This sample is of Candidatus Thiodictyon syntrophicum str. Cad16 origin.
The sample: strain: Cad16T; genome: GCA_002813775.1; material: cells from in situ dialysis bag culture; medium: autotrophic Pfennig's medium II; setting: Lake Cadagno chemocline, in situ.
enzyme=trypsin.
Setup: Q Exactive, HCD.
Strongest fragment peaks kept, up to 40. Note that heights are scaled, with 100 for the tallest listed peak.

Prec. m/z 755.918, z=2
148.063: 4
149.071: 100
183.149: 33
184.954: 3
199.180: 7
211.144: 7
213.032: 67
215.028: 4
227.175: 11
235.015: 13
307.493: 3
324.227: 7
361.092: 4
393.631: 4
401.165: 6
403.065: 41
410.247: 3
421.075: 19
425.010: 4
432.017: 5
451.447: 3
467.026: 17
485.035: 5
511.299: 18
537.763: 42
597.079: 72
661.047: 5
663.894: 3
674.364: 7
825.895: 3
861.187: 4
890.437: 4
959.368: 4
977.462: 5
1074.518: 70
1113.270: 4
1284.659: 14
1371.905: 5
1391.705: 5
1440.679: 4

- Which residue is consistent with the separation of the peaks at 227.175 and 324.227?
  The spacing of 97.052 matches proline (P), whose residue mass is 97.053.

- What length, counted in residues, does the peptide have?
  Residues: 14.

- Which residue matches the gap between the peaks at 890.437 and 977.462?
  A difference of 87.025 is observed; it matches serine (S), residue mass 87.032.

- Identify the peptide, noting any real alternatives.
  {"LIPIPSTDYPAPAR": "confident"}

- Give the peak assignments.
  199.180 is a2; 227.175 is b2; 324.227 is b3; 401.165 is int PSTD; 511.299 is y5; 537.763 is y10^2; 674.364 is y6; 890.437 is y8; 977.462 is y9; 1074.518 is y10; 1284.659 is y12

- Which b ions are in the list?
  b2 and b3.

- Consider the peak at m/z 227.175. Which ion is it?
  The peak at m/z 227.175 belongs to b2, i.e. the first 2 residues (LI), charge 1+.